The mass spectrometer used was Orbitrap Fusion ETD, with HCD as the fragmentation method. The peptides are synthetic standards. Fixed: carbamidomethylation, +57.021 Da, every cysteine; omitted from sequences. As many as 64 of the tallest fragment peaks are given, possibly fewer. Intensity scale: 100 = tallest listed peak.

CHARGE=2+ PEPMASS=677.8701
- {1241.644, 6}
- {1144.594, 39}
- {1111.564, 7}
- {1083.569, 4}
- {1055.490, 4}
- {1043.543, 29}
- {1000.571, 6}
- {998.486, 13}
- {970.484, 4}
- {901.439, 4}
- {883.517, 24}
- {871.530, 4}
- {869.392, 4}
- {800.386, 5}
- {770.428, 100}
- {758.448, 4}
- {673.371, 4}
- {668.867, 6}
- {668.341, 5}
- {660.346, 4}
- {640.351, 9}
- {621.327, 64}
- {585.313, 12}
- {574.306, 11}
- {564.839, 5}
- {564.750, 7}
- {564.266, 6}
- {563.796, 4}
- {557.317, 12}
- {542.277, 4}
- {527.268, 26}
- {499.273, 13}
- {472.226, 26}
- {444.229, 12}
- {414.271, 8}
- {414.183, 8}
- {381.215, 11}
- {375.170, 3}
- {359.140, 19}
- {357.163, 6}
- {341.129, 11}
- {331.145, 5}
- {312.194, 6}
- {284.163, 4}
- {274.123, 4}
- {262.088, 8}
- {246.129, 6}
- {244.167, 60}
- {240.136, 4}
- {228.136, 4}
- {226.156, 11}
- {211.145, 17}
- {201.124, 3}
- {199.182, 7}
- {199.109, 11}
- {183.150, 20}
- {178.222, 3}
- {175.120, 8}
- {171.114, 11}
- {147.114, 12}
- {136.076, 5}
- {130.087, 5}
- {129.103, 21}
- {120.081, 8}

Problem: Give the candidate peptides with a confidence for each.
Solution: LPTCLPVCGLPK
Estimated probability: 99%

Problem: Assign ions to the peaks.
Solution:
  147.114 y1
  244.167 y2
  414.271 y4
  574.306 y5
  673.371 y6
  770.428 y7
  883.517 y8
  1043.543 y9
  1144.594 y10
  1241.644 y11
  621.327 y11^2
  211.145 b2
  312.194 b3
  472.226 b4
  585.313 b5
  998.486 b9
  1111.564 b10
  129.103 y1-18
  130.087 y1-17
  226.156 y2-18
  563.796 y10-18^2
  183.150 a2
  444.229 a4
  557.317 a5
  970.484 a9
  1083.569 a10
  668.867 parent-18^2
  171.114 internal-GL
  199.109 internal-PT
  246.129 internal-CL-28
  262.088 internal-TC
  274.123 internal-CL
  331.145 internal-CGL
  341.129 internal-PTC-18
  357.163 internal-PVC
  359.140 internal-PTC
  375.170 internal-TCL
  414.183 internal-PVCG
  527.268 internal-PVCGL
  668.341 internal-PTCLPV

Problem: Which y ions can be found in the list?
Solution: y1, y2, y4, y5, y6, y7, y8, y9, y10 and y11.

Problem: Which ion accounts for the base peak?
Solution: m/z 770.428 is assigned as y7, that is, the last 7 residues (PVCGLPK), charge 1+.

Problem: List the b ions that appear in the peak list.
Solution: b2, b3, b4, b5, b9 and b10.

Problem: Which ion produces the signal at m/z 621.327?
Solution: mz=621.327; ion=y11^2; description=the last 11 residues (PTCLPVCGLPK), charge 2+